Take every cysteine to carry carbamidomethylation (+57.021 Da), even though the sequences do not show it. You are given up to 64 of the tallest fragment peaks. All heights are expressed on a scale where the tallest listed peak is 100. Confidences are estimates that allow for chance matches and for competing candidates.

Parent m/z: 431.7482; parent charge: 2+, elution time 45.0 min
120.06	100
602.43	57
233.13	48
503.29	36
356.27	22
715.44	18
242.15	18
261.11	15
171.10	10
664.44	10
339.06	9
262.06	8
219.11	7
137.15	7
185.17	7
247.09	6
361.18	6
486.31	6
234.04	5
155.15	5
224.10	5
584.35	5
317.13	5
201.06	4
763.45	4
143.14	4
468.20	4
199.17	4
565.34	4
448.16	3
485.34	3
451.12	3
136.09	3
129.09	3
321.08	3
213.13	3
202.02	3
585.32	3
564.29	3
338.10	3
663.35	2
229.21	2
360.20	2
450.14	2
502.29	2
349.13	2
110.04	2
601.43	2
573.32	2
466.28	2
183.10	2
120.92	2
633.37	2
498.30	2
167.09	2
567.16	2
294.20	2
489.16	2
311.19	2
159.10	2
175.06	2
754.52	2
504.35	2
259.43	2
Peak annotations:
y1-H2O: 137.15
y1: 155.15
a2: 233.13
y2: 242.15
b2: 261.11
y3: 356.27
b3: 360.20
y4-H2O: 485.34
y4-NH3: 486.31
y4: 503.29
y4 isotope: 504.35
y5-H2O: 584.35
y5: 602.43
y6: 715.44
Call: FLVFNSK[Label:13C(6)15N(2)]
ID confidence: 0.99
Alternatives: none found
Calculated monoisotopic mass: 861.4840 Da
Mass error: -2.5 ppm
Cleavages seen: 6 of 6
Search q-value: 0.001

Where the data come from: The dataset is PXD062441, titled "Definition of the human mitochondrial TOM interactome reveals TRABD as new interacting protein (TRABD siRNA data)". The sample is from Homo sapiens. Experimental condition: strain: HEK293 Flp-In T-REx; material: whole cell lysate; medium: SILAC DMEM high glucose with 10% dialyzed FBS; time: 72 h after siRNA transfection; silac mix: TRABD siRNA versus non-targeting siRNA. Enzyme used for proteolysis: trypsin. The fragmentation method was HCD, and the measurements were made on Orbitrap Ascend. Expect fragment mass errors of up to 0.5 m/z.